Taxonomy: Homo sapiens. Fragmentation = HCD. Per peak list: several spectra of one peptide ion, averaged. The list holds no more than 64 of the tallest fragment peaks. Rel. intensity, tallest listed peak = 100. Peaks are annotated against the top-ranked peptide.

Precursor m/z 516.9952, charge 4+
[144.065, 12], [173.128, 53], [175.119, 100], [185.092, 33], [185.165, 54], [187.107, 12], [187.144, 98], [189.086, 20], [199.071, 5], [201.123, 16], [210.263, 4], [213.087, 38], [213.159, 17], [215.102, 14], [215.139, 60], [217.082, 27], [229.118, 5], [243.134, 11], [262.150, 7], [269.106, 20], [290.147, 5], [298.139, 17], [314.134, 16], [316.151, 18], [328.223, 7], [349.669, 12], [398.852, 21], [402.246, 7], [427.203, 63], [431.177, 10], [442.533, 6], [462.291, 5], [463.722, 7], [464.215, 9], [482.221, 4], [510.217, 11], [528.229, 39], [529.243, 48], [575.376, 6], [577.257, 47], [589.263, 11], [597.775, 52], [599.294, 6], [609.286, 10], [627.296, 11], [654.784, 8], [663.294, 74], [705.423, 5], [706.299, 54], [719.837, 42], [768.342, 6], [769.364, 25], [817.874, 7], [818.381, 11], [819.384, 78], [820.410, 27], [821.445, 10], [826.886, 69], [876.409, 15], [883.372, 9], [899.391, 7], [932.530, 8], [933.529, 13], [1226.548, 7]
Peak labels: 175.119 = y1, 663.294 = y10^2+, 826.886 = y13^2+, 427.203 = y3, 185.165 = int VI-CO, 173.128 = int TV-CO, 597.775 = y9^2+, 529.243 = y8^2+, 719.837 = y11^2+, 528.229 = b5, 213.087 = b2, 185.092 = a2, 217.082 = int DT, 769.364 = y12^2+, 398.852 = y9^3+, 269.106 = int MH, 189.086 = int DT-CO, 316.151 = int DTV, 298.139 = int DTV-H2O, 213.159 = int VI, 201.123 = int TV, 314.134 = b3, 876.409 = y14^2+, 215.102 = int VD, 187.107 = int VD-CO, 349.669 = y5^2+, 510.217 = b5-H2O, 627.296 = b6, 589.263 = y9-NH3^2+, 818.381 = y13-H2O^2+ isotope, 609.286 = b6-H2O, 431.177 = int DTVD, 654.784 = y10-NH3^2+, 463.722 = y7^2+, 817.874 = y13-H2O^2+, 599.294 = a6, 442.533 = y10^3+, 199.071 = int DT-H2O, 290.147 = y2, 229.118 = int LD
Best hit: PDTVDVIMHMLDRDHDR (0.99)
Explained intensity: 67%
Cleavages seen: 13 of 16
Protein match: Filaggrin-2 (FLG2, Q5D862)
Position in protein: 51-67